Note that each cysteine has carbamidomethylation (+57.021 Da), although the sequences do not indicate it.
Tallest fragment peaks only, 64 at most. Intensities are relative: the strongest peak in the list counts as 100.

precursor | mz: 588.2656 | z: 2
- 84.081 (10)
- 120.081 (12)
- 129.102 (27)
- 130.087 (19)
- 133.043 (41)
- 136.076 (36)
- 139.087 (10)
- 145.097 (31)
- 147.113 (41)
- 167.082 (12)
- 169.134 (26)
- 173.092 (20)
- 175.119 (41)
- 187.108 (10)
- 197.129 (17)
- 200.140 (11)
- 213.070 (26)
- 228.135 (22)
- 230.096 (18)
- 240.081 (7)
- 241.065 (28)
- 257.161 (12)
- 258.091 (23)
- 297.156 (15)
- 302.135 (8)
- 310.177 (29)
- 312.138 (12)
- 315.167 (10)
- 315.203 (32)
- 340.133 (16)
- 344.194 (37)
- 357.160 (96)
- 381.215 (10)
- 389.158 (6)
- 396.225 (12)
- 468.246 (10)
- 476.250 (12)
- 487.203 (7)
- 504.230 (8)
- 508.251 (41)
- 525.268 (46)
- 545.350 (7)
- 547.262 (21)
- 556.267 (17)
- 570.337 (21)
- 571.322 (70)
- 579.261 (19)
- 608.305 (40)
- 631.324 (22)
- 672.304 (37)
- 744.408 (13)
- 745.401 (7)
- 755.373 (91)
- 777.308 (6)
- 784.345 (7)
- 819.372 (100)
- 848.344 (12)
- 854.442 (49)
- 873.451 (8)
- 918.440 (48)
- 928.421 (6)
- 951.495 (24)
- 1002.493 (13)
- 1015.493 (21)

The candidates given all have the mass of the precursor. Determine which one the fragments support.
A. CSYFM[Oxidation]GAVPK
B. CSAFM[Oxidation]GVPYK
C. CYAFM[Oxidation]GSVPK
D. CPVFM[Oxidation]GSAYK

Best fit: D
Match counts for b and y ions: 3 for A, 4 for B, 3 for C and 13 for D.

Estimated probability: 99%
Annotated peaks: immonium K-NH3 at 84.081, immonium F at 120.081, y1-H2O at 129.102, y1-NH3 at 130.087, a1 at 133.043, immonium Y at 136.076, y1 at 147.113, internal PV-CO at 169.134, internal PV at 197.129, a2 at 230.096, b2-H2O at 240.081, b2 at 258.091, y2 at 310.177, internal PVF at 344.194, b3 at 357.160, y3 at 381.215, y4 at 468.246, y9-CH4SO 2+ at 476.250, b4 at 504.230, y9 2+ at 508.251, y5 at 525.268, p-CH4SO 2+ at 556.267, p-H2O 2+ at 579.261, y6-CH4SO at 608.305, y6 at 672.304, y7-CH4SO at 755.373, b7-H2O at 777.308, y7 at 819.372, b8-H2O at 848.344, y8-CH4SO at 854.442, y8 at 918.440, y9-CH4SO at 951.495, y9 at 1015.493